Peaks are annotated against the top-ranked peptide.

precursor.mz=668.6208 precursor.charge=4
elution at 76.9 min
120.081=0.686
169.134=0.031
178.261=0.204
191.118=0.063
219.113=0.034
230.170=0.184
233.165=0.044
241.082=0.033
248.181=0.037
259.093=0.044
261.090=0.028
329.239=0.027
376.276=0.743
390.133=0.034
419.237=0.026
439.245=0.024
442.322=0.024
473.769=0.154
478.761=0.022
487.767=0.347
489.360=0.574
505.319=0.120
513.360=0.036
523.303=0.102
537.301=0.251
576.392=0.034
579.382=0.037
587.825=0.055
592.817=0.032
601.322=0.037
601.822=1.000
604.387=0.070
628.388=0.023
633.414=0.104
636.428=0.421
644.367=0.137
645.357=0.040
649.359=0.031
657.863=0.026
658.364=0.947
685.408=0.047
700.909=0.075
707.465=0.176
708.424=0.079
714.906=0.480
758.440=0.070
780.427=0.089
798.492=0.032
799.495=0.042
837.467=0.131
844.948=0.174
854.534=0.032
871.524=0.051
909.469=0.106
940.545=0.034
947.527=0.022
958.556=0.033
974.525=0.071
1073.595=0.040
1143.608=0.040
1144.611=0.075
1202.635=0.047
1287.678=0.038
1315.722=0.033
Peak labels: 376.276 -> y(1) +K(+229.16), 489.360 -> y(2) +L, 636.428 -> y(3) +F, 707.465 -> y(4) +A, 854.534 -> y(5) +F, 329.239 -> b(1) +(+229.16)-V, 442.322 -> b(2) +L, 579.382 -> b(3) +H, 708.424 -> b(4) +E, 837.467 -> b(5) +E, 419.237 -> b(5)++, 974.525 -> b(6) +H, 487.767 -> b(6)++, 1073.595 -> b(7) +V, 537.301 -> b(7)++, 1202.635 -> b(8) +E, 601.822 -> b(8)++, 1315.722 -> b(9) +L, 658.364 -> b(9)++, 439.245 -> b(9)+++, 714.906 -> b(10)++ +L, 780.427 -> b(11)++ +M, 844.948 -> b(12)++ +E, 909.469 -> b(13)++ +E, 478.761 -> b(6)-H2O++, 592.817 -> b(8)-H2O++, 649.359 -> b(9)-H2O++, 191.118 -> internal-FA-CO, 219.113 -> internal-FA, 241.082 -> internal-EE-H2O, 259.093 -> internal-EE, 261.090 -> internal-ME, 390.133 -> internal-MEE, 120.081 -> imm F, 230.170 -> whole tag
Potential peptides:
1) (+229.16)-VLHEEHVELLMEEFAFLK(+229.16) (almost certain, 99%)
Formula: C119[13C]8H197N25[15N]2O33S | Theoretical neutral mass: 2670.4497 Da | Precursor mass error: +1.6 ppm | Matched intensity: 80% | Cleavages seen: 17 of 17 | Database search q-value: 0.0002 | Precursor neutral mass: 2670.454 Da

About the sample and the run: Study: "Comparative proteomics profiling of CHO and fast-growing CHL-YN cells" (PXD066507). Sample organism: Cricetulus griseus. The sample: tmt channels: CHO-K1-IgG cells, CHL-YN-IgG cells, lung tissue (triplicates); fraction: 12. The protease used was trypsin. Recorded with HCD fragmentation (instrument: Orbitrap Fusion Lumos).